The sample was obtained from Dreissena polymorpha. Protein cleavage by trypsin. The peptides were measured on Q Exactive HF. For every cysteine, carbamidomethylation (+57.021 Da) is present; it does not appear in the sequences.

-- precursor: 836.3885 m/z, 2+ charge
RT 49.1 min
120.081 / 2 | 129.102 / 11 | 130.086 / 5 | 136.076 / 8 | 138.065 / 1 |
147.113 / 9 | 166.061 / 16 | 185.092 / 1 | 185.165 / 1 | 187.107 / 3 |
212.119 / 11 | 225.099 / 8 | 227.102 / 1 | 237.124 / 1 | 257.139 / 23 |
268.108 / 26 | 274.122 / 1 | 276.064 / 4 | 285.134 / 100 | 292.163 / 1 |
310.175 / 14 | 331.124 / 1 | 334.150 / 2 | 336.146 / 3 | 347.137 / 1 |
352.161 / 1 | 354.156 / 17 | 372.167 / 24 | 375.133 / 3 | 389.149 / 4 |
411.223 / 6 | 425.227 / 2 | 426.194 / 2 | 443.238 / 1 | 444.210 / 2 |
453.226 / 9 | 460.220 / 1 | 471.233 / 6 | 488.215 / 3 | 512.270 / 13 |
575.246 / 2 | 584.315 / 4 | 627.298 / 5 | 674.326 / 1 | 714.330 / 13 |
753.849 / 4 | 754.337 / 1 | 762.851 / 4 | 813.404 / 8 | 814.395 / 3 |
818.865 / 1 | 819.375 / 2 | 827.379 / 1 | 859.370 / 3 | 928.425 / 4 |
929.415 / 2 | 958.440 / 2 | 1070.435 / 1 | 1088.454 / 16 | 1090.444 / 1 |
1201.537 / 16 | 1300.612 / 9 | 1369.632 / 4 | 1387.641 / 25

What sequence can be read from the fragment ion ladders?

The precursor sits at m/z 836.3885 with charge 2+, so the neutral mass is 1670.762 Da.

Reading the y ions from the C-terminus, with water plus a proton (19.018) as the start:
y1 147.113: +128.095 = K
y2 310.175: +163.062 = Y
y3 411.223: +101.048 = T
y4 512.270: +101.047 = T
y5 627.298: +115.028 = D
y6 714.330: +87.032 = S
y7 813.404: +99.074 = V
y8 928.425: +115.021 = D
y9 1088.454: +160.029 = C(+57.02)
y10 1201.537: +113.083 = L/I
y11 1300.612: +99.075 = V
y12 1387.641: +87.029 = S
From the end of the y ladder to the whole peptide (MH+): 284.13 = a gap that may be F + H (this step gives no order)

b ladder as read from the N-terminus, with a proton (1.007) as the base:
b2 285.134: +284.127 = a gap that may be F + H (this step gives no order)
b3 372.167: +87.033 = S
b4 471.233: +99.066 = V
b5 584.315: +113.082 = L/I
b7 859.370: +275.055 = a gap that may be C(+57.02) + D (this step gives no order)
b8 958.440: +99.070 = V

Sequence with mass gaps: [284.127]SVLCDVSDTTYK. L = Leu or Ile.

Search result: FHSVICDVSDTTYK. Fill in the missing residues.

The gap of 284.127 is FH, calculated 284.127.
Peptide mass: 1670.761 Da (calculated).

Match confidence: 0.99
Assigned peaks: 147.113 is y1, 310.175 is y2, 411.223 is y3, 512.270 is y4, 627.298 is y5, 714.330 is y6, 813.404 is y7, 928.425 is y8, 1088.454 is y9, 1201.537 is y10, 1300.612 is y11, 1387.641 is y12, 762.851 is y13++, 285.134 is b2, 372.167 is b3, 471.233 is b4, 584.315 is b5, 859.370 is b7, 958.440 is b8, 129.102 is y1-H2O, 130.086 is y1-NH3, 292.163 is y2-H2O, 1070.435 is y9-H2O, 1369.632 is y12-H2O, 753.849 is y13-H2O++, 354.156 is b3-H2O, 453.226 is b4-H2O, 257.139 is a2, 443.238 is a4, 827.379 is parent-H2O++, 187.107 is internal SV, 225.099 is internal HS, 274.122 is internal IC, 276.064 is internal CD, 375.133 is internal CDV, 389.149 is internal ICD, 460.220 is internal SVIC, 488.215 is internal VICD, 120.081 is Imm-F, 136.076 is Imm-Y